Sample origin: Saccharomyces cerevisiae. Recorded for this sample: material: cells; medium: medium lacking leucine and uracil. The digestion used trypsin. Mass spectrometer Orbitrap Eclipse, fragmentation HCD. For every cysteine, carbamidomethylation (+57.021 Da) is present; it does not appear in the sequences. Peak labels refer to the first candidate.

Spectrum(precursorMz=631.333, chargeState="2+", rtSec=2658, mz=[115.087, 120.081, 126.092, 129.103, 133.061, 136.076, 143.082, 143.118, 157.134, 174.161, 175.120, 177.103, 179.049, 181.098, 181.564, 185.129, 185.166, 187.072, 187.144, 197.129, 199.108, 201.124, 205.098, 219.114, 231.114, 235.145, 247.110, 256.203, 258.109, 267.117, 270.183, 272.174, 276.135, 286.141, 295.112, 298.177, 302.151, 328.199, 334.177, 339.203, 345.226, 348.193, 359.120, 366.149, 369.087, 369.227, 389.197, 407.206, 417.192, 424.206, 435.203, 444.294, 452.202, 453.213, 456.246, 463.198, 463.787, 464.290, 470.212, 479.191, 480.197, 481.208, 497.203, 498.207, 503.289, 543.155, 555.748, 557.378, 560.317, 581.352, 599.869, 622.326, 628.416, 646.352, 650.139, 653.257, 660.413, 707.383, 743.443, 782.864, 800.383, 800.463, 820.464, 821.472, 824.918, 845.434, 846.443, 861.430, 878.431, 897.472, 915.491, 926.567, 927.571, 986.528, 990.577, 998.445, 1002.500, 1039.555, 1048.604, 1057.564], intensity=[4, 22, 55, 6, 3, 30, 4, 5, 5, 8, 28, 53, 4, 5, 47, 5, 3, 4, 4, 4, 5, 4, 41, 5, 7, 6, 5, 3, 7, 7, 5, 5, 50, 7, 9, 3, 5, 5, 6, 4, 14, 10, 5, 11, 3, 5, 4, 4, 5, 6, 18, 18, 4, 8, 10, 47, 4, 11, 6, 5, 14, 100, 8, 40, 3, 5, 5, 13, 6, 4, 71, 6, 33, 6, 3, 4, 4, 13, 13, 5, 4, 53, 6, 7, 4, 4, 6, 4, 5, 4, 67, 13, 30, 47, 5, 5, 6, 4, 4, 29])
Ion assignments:
175.120,y1 +R
345.226,y2 +K[+42.0106]
444.294,y3 +V
557.378,y4 +L
628.416,y5 +A
743.443,y6 +D
800.463,y7 +G
915.491,y8 +D
986.528,y9 +A
1057.564,y10 +A
205.098,b2 +GF
276.135,b3 +A
328.199,y2-NH3
1039.555,y10-H2O
177.103,a2
622.326,precursor-H2O²⁺
258.109,internal-AAD
359.120,internal-ADGD
120.081,imm F
126.092,imm K(ac)-NH3
143.118,imm K(ac)
Candidates:
  GFAADGDALVK[+42.0106]R	99%
Modifications: acetylation on K11; Protein: Proteasome subunit beta type-6 (PRE7, P23724); Position in protein: 75-86; Species: Saccharomyces cerevisiae